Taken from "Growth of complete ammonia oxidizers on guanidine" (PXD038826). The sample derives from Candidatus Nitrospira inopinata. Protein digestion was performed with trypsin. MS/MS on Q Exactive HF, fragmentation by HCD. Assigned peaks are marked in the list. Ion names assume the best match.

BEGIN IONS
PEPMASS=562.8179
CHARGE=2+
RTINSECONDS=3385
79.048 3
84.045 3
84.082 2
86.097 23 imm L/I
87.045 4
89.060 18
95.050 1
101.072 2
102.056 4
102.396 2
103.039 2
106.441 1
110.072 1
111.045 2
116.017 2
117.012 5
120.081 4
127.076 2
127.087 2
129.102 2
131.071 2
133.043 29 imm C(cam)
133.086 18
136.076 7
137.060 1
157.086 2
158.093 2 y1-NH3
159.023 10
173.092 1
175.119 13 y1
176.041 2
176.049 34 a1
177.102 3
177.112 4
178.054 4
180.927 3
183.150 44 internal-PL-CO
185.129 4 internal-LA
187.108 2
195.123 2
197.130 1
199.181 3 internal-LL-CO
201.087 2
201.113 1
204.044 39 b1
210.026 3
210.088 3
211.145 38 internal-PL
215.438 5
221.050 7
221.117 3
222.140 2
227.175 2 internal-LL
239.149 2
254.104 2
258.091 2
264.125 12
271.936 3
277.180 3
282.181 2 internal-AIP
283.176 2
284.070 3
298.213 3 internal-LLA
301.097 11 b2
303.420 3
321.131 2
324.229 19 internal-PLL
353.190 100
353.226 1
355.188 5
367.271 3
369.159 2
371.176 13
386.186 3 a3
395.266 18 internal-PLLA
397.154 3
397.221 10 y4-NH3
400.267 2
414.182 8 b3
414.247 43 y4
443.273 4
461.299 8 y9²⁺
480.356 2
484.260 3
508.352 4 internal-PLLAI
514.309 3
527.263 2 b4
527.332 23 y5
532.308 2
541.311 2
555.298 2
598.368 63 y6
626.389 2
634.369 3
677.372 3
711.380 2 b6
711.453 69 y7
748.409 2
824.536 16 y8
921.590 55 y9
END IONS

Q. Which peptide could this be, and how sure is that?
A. (carb)-C(cam)PLLAIPAAR
Posterior probability: 0.90
Next best: none

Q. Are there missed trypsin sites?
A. There are none.